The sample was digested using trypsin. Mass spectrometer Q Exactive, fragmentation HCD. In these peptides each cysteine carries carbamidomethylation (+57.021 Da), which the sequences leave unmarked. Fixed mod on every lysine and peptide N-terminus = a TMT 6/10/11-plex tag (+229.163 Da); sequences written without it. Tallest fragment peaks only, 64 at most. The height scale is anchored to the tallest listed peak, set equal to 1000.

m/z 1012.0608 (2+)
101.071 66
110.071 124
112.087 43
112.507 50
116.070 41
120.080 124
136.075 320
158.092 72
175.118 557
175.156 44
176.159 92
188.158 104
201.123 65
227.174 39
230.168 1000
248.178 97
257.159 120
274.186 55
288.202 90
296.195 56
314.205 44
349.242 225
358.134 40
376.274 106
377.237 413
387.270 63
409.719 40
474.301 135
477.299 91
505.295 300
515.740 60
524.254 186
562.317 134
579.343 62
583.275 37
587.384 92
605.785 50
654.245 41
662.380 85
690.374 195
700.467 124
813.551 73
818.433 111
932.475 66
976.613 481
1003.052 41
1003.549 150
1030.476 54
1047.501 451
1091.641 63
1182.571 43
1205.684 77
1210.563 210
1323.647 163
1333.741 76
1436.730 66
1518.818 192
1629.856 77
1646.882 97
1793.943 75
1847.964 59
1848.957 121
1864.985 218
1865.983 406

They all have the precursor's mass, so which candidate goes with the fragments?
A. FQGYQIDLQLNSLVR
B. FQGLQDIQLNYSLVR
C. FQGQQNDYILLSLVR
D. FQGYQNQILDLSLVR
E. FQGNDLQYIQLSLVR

FQGQQNDYILLSLVR, listed as C. Matches (b and y ions) = 9 for A, 9 for B, 23 for C, 11 for D and 11 for E.

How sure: 99%
Annotation: {"cleaved tag": 230.17, "y1": 175.12, "y8": 976.61, "b7": 1047.50, "b1": 377.24, "imm Y": 136.08, "b2": 505.30, "a1": 349.24, "b8": 1210.56, "b4": 690.37, "y13": 1518.82, "b9": 1323.65, "p-NH3^2": 1003.55, "y4": 474.30, "b3": 562.32, "imm F": 120.08, "y6": 700.47, "y2-NH3": 257.16, "b5": 818.43, "y14": 1646.88, "y5": 587.38, "a2": 477.30, "a4": 662.38, "y10": 1205.68, "y14-NH3": 1629.86, "y11": 1333.74, "y7": 813.55, "y1-NH3": 158.09, "imm Q": 101.07, "b10": 1436.73, "b6": 932.48, "internal LS": 201.12, "y9": 1091.64, "y3": 387.27, "internal LLS-H2O": 296.20, "y2": 274.19, "b7-NH3": 1030.48, "internal LLS": 314.21, "a8": 1182.57, "imm R-NH3": 112.09, "p-H2O^2": 1003.05, "internal QND": 358.13, "internal IL": 227.17}